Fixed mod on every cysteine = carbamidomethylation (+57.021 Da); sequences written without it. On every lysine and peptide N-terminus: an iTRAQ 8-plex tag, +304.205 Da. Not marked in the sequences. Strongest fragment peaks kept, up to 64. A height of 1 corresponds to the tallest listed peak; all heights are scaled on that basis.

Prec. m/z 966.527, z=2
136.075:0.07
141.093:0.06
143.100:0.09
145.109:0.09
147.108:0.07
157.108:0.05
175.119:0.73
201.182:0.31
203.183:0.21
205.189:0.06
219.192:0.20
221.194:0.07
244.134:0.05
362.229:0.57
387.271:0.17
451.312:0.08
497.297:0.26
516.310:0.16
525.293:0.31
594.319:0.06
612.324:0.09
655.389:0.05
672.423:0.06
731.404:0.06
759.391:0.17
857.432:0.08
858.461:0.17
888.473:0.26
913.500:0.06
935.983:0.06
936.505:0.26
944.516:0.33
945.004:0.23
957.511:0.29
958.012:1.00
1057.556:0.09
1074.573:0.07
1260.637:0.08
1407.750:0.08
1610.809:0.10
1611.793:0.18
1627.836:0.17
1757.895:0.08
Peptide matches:
1. GYSFVTTAEREIVR (prob. 99%)
PTMs: only the fixed ones | Monoisotopic mass: 1931.0419 Da
Annotation:
| m/z | ion |
|---|---|
| 136.075 | immonium Y |
| 157.108 | y1-H2O |
| 175.119 | y1 |
| 362.229 | b1 |
| 387.271 | y3 |
| 497.297 | a2 |
| 516.310 | y4 |
| 525.293 | b2 |
| 594.319 | b3-H2O |
| 612.324 | b3 |
| 655.389 | y5-NH3 |
| 672.423 | y5 |
| 759.391 | b4 |
| 858.461 | b5 |
| 957.511 | prec-H2O^2 |
| 958.012 | prec-NH3^2 |
| 1057.556 | y9-NH3 |
| 1074.573 | y9 |
| 1260.637 | b9 |
| 1407.750 | y12 |
| 1757.895 | b13 |

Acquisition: Cleavage enzyme: trypsin. The instrument in this experiment was Q Exactive.